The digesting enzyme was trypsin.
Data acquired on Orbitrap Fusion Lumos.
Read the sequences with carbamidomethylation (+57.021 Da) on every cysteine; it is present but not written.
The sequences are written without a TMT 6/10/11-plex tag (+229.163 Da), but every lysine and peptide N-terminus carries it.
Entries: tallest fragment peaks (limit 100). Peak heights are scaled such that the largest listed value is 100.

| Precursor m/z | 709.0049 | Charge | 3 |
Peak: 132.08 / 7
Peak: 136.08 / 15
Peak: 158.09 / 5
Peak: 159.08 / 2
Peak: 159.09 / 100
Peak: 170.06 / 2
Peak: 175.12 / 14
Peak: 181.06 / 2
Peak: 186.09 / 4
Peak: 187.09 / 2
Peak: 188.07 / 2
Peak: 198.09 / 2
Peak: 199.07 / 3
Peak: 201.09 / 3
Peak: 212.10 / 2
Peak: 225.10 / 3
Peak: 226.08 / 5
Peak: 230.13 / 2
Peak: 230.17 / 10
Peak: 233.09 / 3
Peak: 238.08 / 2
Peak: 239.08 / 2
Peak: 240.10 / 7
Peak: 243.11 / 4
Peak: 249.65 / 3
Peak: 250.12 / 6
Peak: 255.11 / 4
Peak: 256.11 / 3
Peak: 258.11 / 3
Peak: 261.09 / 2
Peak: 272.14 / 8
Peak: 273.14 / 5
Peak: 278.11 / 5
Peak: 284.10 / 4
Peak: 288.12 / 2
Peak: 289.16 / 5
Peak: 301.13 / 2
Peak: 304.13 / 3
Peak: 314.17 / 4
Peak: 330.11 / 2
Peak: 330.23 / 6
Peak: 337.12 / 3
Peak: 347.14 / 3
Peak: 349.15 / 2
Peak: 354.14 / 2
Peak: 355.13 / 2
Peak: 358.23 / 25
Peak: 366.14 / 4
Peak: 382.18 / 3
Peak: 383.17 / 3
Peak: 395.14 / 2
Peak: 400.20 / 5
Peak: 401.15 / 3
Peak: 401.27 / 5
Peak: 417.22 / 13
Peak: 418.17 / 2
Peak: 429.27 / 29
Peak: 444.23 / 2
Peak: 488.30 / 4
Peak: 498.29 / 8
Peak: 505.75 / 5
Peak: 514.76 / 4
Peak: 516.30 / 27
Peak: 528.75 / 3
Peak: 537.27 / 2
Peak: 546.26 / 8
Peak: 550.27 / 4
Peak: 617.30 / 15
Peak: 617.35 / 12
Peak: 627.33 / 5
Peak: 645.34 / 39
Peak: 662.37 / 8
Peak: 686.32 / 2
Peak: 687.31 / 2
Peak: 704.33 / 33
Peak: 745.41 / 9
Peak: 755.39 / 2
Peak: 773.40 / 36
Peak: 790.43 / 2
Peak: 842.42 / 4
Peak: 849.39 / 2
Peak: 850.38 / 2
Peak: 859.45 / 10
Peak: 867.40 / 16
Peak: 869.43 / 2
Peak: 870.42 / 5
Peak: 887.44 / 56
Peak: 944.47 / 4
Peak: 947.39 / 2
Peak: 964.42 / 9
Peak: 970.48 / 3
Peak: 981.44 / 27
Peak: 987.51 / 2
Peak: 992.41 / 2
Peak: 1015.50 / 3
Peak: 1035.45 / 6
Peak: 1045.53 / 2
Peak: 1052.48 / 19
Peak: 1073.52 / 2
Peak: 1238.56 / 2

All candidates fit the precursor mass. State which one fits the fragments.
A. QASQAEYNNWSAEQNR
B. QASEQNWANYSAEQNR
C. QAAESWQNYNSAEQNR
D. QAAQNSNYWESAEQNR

B, which is QASEQNWANYSAEQNR.

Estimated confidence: secure
Fragment assignments:
| m/z | ion |
|---|---|
| 136.08 | imm(Y) |
| 158.09 | y1-NH3 |
| 159.08 | internal-AS |
| 159.09 | imm(W) |
| 175.12 | y1 |
| 186.09 | internal-AN |
| 201.09 | internal-AE |
| 230.17 | whole tag |
| 240.10 | internal-EQ-H2O |
| 243.11 | internal-QN |
| 250.12 | internal-NY-CO |
| 258.11 | internal-EQ |
| 272.14 | y2-NH3 |
| 273.14 | internal-NW-CO |
| 278.11 | internal-NY |
| 288.12 | internal-ASE |
| 289.16 | y2 |
| 301.13 | internal-NW |
| 330.23 | a1 |
| 349.15 | internal-ANY |
| 358.23 | b1 |
| 400.20 | y3-NH3 |
| 401.27 | a2 |
| 417.22 | y3 |
| 429.27 | b2 |
| 488.30 | a3 |
| 498.29 | b3-H2O |
| 516.30 | b3 |
| 546.26 | y4 |
| 617.30 | y5 |
| 617.35 | a4 |
| 627.33 | b4-H2O |
| 645.34 | b4 |
| 686.32 | y6-H2O |
| 687.31 | y6-NH3 |
| 704.33 | y6 |
| 745.41 | a5 |
| 755.39 | b5-H2O |
| 773.40 | b5 |
| 849.39 | y7-H2O |
| 850.38 | y7-NH3 |
| 859.45 | a6 |
| 867.40 | y7 |
| 869.43 | b6-H2O |
| 870.42 | b6-NH3 |
| 887.44 | b6 |
| 964.42 | y8-NH3 |
| 981.44 | y8 |
| 1035.45 | y9-NH3 |
| 1045.53 | a7 |
| 1052.48 | y9 |
| 1073.52 | b7 |
| 1238.56 | y10 |